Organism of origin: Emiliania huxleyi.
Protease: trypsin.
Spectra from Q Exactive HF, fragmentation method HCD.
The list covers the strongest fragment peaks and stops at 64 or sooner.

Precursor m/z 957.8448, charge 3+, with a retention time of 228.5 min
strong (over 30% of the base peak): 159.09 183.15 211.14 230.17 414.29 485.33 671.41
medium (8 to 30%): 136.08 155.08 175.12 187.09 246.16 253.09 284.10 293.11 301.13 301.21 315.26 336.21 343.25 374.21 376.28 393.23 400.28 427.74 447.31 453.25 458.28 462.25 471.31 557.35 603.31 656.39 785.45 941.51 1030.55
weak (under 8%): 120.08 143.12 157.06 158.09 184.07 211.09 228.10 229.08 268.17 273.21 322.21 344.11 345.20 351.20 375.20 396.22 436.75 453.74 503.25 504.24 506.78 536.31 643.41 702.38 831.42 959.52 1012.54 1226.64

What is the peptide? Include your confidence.
[TMT6plex]-IAAWNSSALPIYEPGLQEVVEEAR
Match confidence: almost certain

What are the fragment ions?
485.33 → b3+
183.15 → internal LP-CO
211.14 → internal LP
230.17 → cleaved tag
414.29 → b2+
159.09 → imm(W)
671.41 → b4+
246.16 → y2+
136.08 → imm(Y)
155.08 → internal PG
343.25 → b1+
374.21 → internal PIY
175.12 → y1+
301.13 → internal WN
293.11 → internal YE
1030.55 → b8+
603.31 → y5+
941.51 → b7-H2O+
785.45 → b5+
315.26 → a1+
503.25 → internal PIYE
1226.64 → y11+
831.42 → y7+
504.24 → y4+
268.17 → internal PGL
375.20 → y3+
702.38 → y6+
396.22 → internal PGLQ
1012.54 → b8-H2O+
158.09 → y1-NH3+
643.41 → a4+

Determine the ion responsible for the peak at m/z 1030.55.
mz=1030.55; ion=b8+; description=the first 8 residues (IAAWNSSA), charge 1+